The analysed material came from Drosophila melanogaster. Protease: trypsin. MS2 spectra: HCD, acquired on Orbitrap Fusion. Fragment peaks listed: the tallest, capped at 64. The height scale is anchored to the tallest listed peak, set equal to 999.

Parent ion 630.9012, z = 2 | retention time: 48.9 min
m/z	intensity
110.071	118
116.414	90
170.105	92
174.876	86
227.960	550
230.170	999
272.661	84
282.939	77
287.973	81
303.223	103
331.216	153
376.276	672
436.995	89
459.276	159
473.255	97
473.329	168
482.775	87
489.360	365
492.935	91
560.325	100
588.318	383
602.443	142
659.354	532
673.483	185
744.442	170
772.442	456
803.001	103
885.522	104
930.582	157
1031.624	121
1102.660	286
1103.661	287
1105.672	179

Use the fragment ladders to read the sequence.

Precursor m/z 630.9012, charge 2+, neutral mass 1259.788 Da.

y-ion ladder, read starting at the C-terminus, from H2O plus a proton (19.018):
y1 376.276: +357.258 = K(+229.16)
y2 489.360: +113.084 = L/I
y3 602.443: +113.083 = L/I
y4 673.483: +71.040 = A
y6 930.582: +257.099 = possibly A + W, or C(+57.02) + P, or E + Q
From the final y ion to the whole peptide (MH+): 330.21 = T with the terminal +229.16

The b-ion series, read from the N-terminus, with a start of 1.007 (one proton):
b1 331.216: +330.209 = T with the terminal +229.16
b2 459.276: +128.060 = Q
b3 588.318: +129.042 = E
b4 659.354: +71.036 = A
b5 772.442: +113.088 = L/I
b6 885.522: +113.080 = L/I
MH+ less water exceeds the last b ion by 357.26, corresponding to K(+229.16)

So the match is [TMT6plex]-TQEAIIK[TMT6plex], and its mass works out to 1259.785 Da. The ladders do not distinguish L from I.

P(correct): 99%
Labelled peaks: 230.17 tag ion, 376.28 y1, 659.35 b4, 772.44 b5, 588.32 b3, 489.36 y2, 673.48 y4, 744.44 a5, 459.28 b2, 930.58 y6, 331.22 b1, 602.44 y3, 885.52 b6, 303.22 a1, 560.33 a3